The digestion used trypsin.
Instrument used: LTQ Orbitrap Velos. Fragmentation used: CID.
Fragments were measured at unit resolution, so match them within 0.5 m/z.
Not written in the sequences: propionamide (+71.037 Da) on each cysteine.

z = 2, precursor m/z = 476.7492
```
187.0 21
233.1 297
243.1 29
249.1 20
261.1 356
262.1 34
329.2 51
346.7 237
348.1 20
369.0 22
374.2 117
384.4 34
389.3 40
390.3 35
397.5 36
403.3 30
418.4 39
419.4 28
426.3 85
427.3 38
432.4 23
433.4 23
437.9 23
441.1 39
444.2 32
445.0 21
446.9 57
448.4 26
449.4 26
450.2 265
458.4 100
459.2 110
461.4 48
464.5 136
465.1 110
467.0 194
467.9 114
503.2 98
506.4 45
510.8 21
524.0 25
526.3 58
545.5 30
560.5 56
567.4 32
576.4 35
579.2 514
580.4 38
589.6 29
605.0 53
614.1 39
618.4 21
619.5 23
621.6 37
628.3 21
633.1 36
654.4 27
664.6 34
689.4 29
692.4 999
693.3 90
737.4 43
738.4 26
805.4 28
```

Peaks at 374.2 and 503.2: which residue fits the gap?
Measured gap 129.0 versus residue mass 129.0: a match to glutamate (E).

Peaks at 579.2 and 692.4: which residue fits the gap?
The gap is 113.2, which matches leucine or isoleucine (L/I), residue mass 113.1.

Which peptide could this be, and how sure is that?
FIIEGM[+15.9949]AR
Assignment confidence: very high, 99%
Alternative assignments: nothing close

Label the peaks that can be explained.
233.1 is a2, 243.1 is b2-H2O, 261.1 is b2, 346.7 is y6++, 374.2 is b3, 450.2 is y4, 503.2 is b4, 579.2 is y5, 580.4 is y5 M+1, 692.4 is y6, 693.3 is y6 M+1, 805.4 is y7

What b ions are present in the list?
b2, b3 and b4.

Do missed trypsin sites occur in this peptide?
Zero.

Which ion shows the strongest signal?
Assignment for m/z 692.4: y6, i.e. the last 6 residues (IEGMAR), charge 1+.